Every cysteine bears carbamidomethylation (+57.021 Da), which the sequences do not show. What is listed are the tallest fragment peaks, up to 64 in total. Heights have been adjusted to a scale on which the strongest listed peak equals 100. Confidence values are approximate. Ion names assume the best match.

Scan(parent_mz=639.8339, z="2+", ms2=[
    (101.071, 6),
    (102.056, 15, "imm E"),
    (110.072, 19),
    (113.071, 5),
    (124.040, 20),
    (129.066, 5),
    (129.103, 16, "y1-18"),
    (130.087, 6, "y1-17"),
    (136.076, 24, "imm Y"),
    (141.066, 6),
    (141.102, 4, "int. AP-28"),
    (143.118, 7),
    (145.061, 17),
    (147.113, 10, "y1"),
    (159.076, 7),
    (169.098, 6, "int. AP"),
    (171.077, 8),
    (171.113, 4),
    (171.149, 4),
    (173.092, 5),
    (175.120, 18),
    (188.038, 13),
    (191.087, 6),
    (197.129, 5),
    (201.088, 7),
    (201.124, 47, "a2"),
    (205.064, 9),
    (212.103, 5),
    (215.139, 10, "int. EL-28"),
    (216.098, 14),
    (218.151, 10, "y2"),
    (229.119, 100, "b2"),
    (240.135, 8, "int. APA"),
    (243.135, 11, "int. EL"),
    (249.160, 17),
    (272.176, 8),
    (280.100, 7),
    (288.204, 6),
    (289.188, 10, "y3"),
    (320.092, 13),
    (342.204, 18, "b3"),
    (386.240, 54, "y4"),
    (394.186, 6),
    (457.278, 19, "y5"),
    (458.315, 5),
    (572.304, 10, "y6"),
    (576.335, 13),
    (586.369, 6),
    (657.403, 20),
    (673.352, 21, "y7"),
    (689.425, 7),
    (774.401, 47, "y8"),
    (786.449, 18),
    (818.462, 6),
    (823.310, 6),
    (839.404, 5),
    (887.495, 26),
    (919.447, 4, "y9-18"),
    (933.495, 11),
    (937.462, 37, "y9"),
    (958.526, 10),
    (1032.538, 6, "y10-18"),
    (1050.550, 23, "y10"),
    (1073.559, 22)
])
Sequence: VELYTTDAPAAK (prob. 99%)
Mods: none; Monoisotopic mass: 1277.6503 Da; Protein's organism: Streptomyces rimosus; Precursor neutral mass: 1277.653 Da; Stretches of unproven order: V1-E2

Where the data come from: The material is from Streptomyces rimosus subsp. rimosus. Conditions of this sample: material: cells. For digestion, trypsin was used. Instrument | Q Exactive HF. Processing: isotope clusters collapsed and converted to charge 1; other peaks left as measured.